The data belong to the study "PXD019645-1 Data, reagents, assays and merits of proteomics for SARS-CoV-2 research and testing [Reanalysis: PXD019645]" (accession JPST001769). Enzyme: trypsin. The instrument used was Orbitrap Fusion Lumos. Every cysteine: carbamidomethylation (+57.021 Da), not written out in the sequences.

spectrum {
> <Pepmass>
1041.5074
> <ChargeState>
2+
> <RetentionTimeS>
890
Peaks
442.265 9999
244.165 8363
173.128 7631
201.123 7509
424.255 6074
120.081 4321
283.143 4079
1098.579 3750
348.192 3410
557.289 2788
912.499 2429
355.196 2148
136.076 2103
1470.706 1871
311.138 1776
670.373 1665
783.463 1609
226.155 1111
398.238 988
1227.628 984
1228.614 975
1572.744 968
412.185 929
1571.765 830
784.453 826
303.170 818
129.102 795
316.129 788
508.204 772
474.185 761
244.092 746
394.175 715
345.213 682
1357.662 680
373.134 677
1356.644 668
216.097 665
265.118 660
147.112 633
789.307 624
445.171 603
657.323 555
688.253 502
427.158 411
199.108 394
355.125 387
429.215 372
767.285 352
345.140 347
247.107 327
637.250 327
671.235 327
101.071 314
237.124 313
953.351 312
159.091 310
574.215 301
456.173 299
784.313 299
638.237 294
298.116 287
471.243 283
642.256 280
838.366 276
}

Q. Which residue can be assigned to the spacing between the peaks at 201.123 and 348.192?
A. Difference 147.069, in line with phenylalanine (F) (residue mass 147.068).

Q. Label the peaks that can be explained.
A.
mz,ion
147.112,y1 +K
244.165,y2 +P
345.213,y3 +T
442.265,y4 +P
557.289,y5 +D
670.373,y6 +L
783.463,y7 +L
912.499,y8 +E
1098.579,y9 +W
1227.628,y10 +E
1356.644,y11 +E
1470.706,y12 +N
1571.765,y13 +T
201.123,b2 +TV
348.192,b3 +F
129.102,y1-H2O
226.155,y2-H2O
424.255,y4-H2O
838.366,b7-NH3
173.128,a2
199.108,internal-PT
216.097,internal-TN
237.124,internal-YT-CO
244.092,internal-NE
247.107,internal-YT-H2O
265.118,internal-YT
283.143,internal-FY-CO
298.116,internal-EW-H2O
311.138,internal-FY
316.129,internal-EW
345.140,internal-TNE
355.125,internal-NEE-H2O
373.134,internal-NEE
394.175,internal-FYT-H2O
412.185,internal-FYT
427.158,internal-EEW-H2O
429.215,internal-WEL
445.171,internal-EEW
471.243,internal-ELLD
474.185,internal-TNEE
508.204,internal-YTNE
574.215,internal-EEWE
120.081,immonium F
136.076,immonium Y
159.091,immonium W

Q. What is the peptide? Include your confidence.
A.
#1 TVFYTNEEWELLDPTPK [almost certain]

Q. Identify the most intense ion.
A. m/z 442.265 represents y4, namely the last 4 residues (PTPK), charge 1+.

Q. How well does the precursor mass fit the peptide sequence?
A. The deviation from the calculated m/z of 1041.5069 is +0.4 ppm.

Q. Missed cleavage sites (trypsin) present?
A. None.

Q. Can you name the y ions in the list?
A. y1, y2, y3, y4, y5, y6, y7, y8, y9, y10, y11, y12 and y13.